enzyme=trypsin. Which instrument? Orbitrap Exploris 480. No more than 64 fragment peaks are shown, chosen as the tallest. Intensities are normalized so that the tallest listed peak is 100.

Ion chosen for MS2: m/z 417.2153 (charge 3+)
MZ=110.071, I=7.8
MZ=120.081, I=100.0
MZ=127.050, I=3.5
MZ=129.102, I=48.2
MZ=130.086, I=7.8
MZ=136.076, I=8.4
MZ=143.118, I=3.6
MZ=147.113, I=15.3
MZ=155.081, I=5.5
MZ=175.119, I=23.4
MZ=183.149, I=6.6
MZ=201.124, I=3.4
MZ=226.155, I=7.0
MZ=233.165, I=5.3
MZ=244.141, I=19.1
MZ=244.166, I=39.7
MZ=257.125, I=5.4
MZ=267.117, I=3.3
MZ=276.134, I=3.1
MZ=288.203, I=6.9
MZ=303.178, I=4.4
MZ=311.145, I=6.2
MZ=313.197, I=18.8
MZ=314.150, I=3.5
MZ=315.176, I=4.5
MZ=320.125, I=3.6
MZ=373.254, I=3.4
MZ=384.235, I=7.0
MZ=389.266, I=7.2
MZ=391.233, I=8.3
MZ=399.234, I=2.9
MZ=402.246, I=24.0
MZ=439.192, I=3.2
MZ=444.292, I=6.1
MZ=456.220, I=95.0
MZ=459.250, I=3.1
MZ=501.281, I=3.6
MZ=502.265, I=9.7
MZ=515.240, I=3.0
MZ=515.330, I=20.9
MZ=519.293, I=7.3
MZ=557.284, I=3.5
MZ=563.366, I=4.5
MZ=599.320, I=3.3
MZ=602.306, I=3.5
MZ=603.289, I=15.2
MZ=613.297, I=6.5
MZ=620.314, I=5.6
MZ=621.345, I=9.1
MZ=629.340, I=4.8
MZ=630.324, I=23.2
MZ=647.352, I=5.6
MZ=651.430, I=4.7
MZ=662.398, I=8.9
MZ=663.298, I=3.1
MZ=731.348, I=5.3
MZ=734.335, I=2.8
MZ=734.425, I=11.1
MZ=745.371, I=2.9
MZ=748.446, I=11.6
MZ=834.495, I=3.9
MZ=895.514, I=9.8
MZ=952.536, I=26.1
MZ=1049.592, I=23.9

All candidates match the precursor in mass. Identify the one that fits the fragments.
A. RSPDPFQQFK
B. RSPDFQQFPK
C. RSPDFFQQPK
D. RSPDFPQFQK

B.

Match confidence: 0.99
Peak assignments:
120.081  imm. F
129.102  y1-H2O
130.086  y1-NH3
147.113  y1
226.155  y2-H2O
244.141  b2
244.166  y2
257.125  int(QQ)
276.134  int(FQ)
313.197  a3
391.233  y3
439.192  b4-NH3
456.220  b4
502.265  y4-NH3
519.293  y4
603.289  b5
630.324  y5-NH3
647.352  y5
731.348  b6
Likely also present: AKPGFGQFIKR, 3+, precursor 416.91. Ions: y1 175.119, b5 501.281, y4 563.366, y6 748.446, y7 895.514, y8 952.536, y9 1049.592